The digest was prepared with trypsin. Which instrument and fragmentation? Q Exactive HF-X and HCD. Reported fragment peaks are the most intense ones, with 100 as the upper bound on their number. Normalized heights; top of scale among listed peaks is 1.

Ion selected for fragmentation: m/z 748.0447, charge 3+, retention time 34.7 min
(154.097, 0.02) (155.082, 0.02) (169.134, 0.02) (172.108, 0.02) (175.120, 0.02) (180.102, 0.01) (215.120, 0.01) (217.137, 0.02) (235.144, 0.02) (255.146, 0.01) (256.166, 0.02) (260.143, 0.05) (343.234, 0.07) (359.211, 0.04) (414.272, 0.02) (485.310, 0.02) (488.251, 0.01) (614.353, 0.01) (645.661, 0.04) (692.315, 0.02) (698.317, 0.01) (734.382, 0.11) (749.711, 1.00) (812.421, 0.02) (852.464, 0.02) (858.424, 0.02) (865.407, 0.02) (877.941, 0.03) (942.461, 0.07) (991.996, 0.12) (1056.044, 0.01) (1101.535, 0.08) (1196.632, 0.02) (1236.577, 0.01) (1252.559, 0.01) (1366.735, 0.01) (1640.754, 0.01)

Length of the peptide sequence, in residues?
Length: 20 residues.

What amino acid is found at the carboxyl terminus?
Lysine (K)

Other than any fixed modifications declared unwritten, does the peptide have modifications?
Nope.

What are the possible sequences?
1. MKVEMEQGLSKETHEAAPVK 0.99

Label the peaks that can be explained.
y3+	343.234
y4+	414.272
y5+	485.310
y6+	614.353
y8+	852.464
y11+	1196.632
y13+	1366.735
y15++	812.421
y16++	877.941
y17++	942.461
y18++	991.996
y19++	1056.044
b2+	260.143
b3+	359.211
b4+	488.251
y7-NH3+	734.382

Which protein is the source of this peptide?
Hexokinase-2 (Hk2, O08528), residues 491 to 510.

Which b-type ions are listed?
b2, b3 and b4.

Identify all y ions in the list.
y3, y4, y5, y6, y8, y11, y13, y15, y16, y17, y18 and y19.

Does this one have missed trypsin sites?
2 (after K2 and K11).